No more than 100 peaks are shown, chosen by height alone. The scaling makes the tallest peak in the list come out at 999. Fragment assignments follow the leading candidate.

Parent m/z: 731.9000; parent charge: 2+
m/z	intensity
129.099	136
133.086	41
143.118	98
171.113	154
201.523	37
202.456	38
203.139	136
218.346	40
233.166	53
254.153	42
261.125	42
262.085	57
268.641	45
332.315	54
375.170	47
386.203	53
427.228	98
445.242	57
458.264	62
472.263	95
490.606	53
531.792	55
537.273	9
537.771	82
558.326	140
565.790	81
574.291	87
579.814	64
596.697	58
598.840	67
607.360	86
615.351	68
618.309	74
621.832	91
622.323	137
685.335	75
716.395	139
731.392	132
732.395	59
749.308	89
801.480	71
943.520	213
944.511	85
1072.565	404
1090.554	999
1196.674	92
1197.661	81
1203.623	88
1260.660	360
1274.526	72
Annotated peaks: b10 1090.554; b12 1260.660; b9 943.520; int(IG) 171.113; b5 558.326; b7 716.395; b12-NH3^2 622.323; y2 203.139; b4-H2O 427.228; int(IG-CO) 143.118; b9^2 472.263; b12-H2O^2 621.832; b6 615.351; int(NM[+15.9949]) 262.085; b4 445.242; int(NTIG) 386.203; int(LNM[+15.9949]) 375.170; int(M[+15.9949]L) 261.125; b10-NH3^2 537.273
Proposed sequence: KTNTIGTLNM[+15.9949]LGLA
Reliability: 0.99
Elemental formula: C62H111N17O21S; Theoretical neutral mass: 1461.7861 Da; Error: -0.5 ppm; Bond coverage: 7 of 13; Taxon: Homo sapiens; Observed mass: 1461.785 Da; Residues the ladder does not order: K1-T4, L8-N9, L11-G12, L13-A14

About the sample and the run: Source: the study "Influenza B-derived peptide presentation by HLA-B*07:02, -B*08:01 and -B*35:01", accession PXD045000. Sample organism: Homo sapiens. The peptides were analyzed without enzymatic digestion. Measured on Q Exactive.